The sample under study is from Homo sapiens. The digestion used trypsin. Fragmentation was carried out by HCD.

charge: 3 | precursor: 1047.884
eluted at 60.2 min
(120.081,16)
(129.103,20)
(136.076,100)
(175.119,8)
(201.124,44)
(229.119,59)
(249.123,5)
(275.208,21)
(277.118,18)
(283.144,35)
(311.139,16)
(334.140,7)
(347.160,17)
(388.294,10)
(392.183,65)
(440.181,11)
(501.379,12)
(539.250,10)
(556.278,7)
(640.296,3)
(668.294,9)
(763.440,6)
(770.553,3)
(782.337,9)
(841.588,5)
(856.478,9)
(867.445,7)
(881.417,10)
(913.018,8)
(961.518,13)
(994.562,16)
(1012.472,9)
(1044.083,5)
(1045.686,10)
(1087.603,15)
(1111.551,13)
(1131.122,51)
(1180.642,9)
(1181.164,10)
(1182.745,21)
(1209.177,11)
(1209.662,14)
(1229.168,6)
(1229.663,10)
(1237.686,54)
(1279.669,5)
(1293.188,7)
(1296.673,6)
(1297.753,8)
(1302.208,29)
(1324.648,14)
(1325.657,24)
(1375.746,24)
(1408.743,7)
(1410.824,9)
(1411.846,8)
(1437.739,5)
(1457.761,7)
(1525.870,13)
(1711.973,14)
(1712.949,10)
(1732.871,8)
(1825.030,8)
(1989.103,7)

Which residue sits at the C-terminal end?
Residue: lysine (K).

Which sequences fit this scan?
1. DLYFEGGVSSVYLWDLDHGFAGVILIKK 0.99

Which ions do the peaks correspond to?
120.081 → Imm-F
129.103 → y1-H2O
136.076 → Imm-Y
201.124 → a2
229.119 → b2
249.123 → int. FE-CO
275.208 → y2
277.118 → int. FE
283.144 → int. YF-CO
311.139 → int. YF
334.140 → int. FEG
388.294 → y3
392.183 → b3
440.181 → int. YFE
501.379 → y4
539.250 → b4
640.296 → a5
668.294 → b5
763.440 → y14++
770.553 → y7
782.337 → b7
841.588 → y8
856.478 → y15++
881.417 → b8
913.018 → y16++
994.562 → y17++
1044.083 → y18++
1045.686 → y10
1087.603 → y19++
1131.122 → y20++
1180.642 → y21++
1182.745 → y11
1209.177 → y22++
1229.168 → y23-NH3++
1229.663 → y23-NH3++ iso1
1237.686 → y23++
1293.188 → y24-H2O++
1297.753 → y12
1302.208 → y24++
1375.746 → y25++
1410.824 → y13
1525.870 → y14
1711.973 → y15
1825.030 → y16

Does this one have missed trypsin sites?
The peptide has 1, after K27.